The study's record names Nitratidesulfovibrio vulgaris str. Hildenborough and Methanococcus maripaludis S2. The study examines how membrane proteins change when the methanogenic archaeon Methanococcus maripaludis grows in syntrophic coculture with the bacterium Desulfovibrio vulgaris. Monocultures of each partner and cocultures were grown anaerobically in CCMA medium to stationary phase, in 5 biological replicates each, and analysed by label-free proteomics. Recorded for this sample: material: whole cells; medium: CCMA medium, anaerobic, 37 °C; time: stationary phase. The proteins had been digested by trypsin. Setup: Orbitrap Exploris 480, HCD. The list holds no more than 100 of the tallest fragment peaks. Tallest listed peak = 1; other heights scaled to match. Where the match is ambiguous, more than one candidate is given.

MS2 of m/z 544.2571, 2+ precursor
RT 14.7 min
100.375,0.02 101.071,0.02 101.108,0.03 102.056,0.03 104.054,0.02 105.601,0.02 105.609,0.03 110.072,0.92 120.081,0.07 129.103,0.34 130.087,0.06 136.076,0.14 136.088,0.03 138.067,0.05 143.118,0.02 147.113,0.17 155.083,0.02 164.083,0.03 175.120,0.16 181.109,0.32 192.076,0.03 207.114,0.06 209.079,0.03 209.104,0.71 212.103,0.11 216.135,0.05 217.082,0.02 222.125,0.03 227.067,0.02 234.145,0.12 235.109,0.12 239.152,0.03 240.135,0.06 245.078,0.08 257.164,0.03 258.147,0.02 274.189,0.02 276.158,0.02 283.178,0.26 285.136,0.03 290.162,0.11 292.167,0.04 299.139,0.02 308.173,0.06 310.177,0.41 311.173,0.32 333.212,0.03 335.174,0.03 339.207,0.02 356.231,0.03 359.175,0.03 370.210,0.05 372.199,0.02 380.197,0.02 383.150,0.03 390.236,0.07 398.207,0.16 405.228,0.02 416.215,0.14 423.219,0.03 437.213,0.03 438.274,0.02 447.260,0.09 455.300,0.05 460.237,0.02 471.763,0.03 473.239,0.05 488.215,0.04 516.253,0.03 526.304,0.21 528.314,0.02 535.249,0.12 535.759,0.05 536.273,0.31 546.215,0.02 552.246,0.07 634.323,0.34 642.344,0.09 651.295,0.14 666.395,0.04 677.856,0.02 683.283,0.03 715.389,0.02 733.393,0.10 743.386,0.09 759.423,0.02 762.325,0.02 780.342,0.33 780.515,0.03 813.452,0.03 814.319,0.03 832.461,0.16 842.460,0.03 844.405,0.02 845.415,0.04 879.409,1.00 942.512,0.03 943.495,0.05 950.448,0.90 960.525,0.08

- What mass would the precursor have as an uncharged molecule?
  Neutral mass = 2 × (m/z − 1.00728) = 1086.500 Da.

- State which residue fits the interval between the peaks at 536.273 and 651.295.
  Here the gap is 115.022, a match for aspartate (D) with its residue mass of 115.027.

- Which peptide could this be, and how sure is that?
  HAVEDMMVR
Reliability: almost certain

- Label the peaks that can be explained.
  y7+	879.409
immonium H	110.072
y8+	950.448
b2+	209.104
y6+	780.342
a2+	181.109
y4+	536.273
y1+	175.120
y5+	651.295
prec-H2O++	535.249
b3-H2O+	290.162
internal-ED	245.078
b5+	552.246
b3+	308.173
b6+	683.283
b7+	814.319
y2-NH3+	257.164
b4+	437.213
immonium E	102.056
internal-ED-H2O	227.067
y6-H2O+	762.325
immonium M	104.054
y3+	405.228
y2+	274.189
internal-ED-CO	217.082
Likely co-fragmented peptide: KQVVPNFEK, charge 2, m/z 544.81; its peaks: y1+ 147.113, y2+ 276.158, b3+ 356.231, b4+ 455.300, y5+ 634.323, b6+ 666.395, y6+ 733.393, y7+ 832.461, b8+ 942.512